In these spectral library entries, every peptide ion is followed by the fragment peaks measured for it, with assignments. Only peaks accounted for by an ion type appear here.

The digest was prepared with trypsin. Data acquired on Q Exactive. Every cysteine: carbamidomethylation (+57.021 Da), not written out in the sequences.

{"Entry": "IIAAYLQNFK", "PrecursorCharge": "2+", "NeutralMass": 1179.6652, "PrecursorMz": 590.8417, "productMz": [101.072,115.088,120.081,129.103,130.087,136.076,143.082,147.113,157.134,185.129,199.181,227.176,235.107,242.151,243.110,277.156,294.182,298.214,306.146,356.196,391.194,408.224,419.227,518.271,519.256,536.283,649.366,812.422,954.513], "intensity": [8,2,50,36,16,69,3,19,3,9,100,33,4,10,9,3,10,15,20,4,5,17,5,5,26,12,20,4,32], "assignment": ["immonium Q","internal AA-CO","immonium F","y1-H2O","y1-NH3","immonium Y","internal AA","y1","internal IA-CO","internal IA","a2","b2","internal AY","internal LQ","internal QN","y2-NH3","y2","b3","internal AAY","internal LQN","y3-NH3","y3","internal IAAY","y4-H2O","y4-NH3","y4","y5","y6","y8"]}
Conf.: confident, 99%

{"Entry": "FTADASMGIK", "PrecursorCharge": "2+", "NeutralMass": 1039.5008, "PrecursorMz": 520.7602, "productMz": [104.054,120.081,129.103,130.086,145.097,147.113,159.077,173.093,187.072,221.129,231.113,249.124,260.198,276.103,317.219,345.142,347.140,448.260,535.290,606.330,721.353,792.395,893.445], "intensity": [1,100,4,3,4,7,1,2,2,18,11,13,2,2,8,1,2,5,5,8,8,17,3], "assignment": ["immonium M","immonium F","y1-H2O","y1-NH3","internal TA-CO","y1","internal AS","internal TA","internal AD","a2","b2-H2O","b2","y2","internal SMG","y3","internal ADAS","internal ASMG","y4","y5","y6","y7","y8","y9"]}
Conf.: confident, 99%

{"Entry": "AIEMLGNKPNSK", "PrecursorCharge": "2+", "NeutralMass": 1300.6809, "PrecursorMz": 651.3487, "productMz": [102.055,104.053,129.102,130.086,147.113,157.134,185.128,212.103,216.133,233.096,234.146,243.136,261.090,299.135,300.166,314.171,331.163,348.187,356.164,374.172,397.221,413.252,427.230,428.215,429.246,445.242,494.763,573.336,687.373,727.369,744.401,857.486,988.523,1100.542,1117.553], "intensity": [6,3,24,6,8,100,64,5,3,12,10,5,9,5,3,42,2,5,3,4,1,2,3,5,2,62,3,8,2,3,44,21,4,3,8], "assignment": ["immonium E","immonium M","y1-H2O","y1-NH3","y1","a2","b2","internal PN","y2-H2O","internal EM-CO","y2","internal IE","internal EM","internal PNS","internal GNK","b3","y3-NH3","y3","internal IEM-H2O","internal IEM","internal GNKP","internal LGNK","y4-H2O","y4-NH3","y8(2+)","y4","y9(2+)","y5","y6","y7-NH3","y7","y8","y9","y10-NH3","y10"]}
Conf.: confident, 99%

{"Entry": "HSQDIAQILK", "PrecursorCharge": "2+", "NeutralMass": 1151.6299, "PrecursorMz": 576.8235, "productMz": [101.070,110.072,129.102,130.087,147.113,197.103,200.103,216.098,225.098,242.150,242.185,244.092,260.197,313.185,317.650,326.655,331.124,373.280,426.271,428.215,444.211,450.171,468.184,501.345,553.272,572.370,581.266,624.306,634.288,652.306,752.371,762.354,763.341,780.365,893.442,1015.569], "intensity": [12,100,27,19,23,3,9,7,19,2,2,2,16,6,2,6,5,3,2,3,2,2,14,2,2,2,19,2,3,23,2,7,4,26,5,5], "assignment": ["immonium Q","immonium H","y1-H2O","y1-NH3","y1","a2","internal AQ","internal SQ","b2","internal QI","y2-H2O","internal QD","y2","internal IAQ","b6-H2O(2+)","b6(2+)","internal SQD","y3","internal IAQI","internal QDIA","internal SQDI","b4-H2O","b4","y4","a5","y5","b5","a6","b6-H2O","b6","a7","b7-H2O","b7-NH3","b7","b8","y9"]}
Conf.: confident, 99%

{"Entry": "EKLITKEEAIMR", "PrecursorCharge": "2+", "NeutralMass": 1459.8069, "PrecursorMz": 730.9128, "productMz": [175.119,240.134,258.145,353.218,371.228,748.359,876.463,977.509,1090.590], "intensity": [36,44,13,15,18,19,17,100,53], "assignment": ["y1","b2-H2O","b2","b3-H2O","b3","y6","y7","y8","y9"]}
Conf.: confident, 99%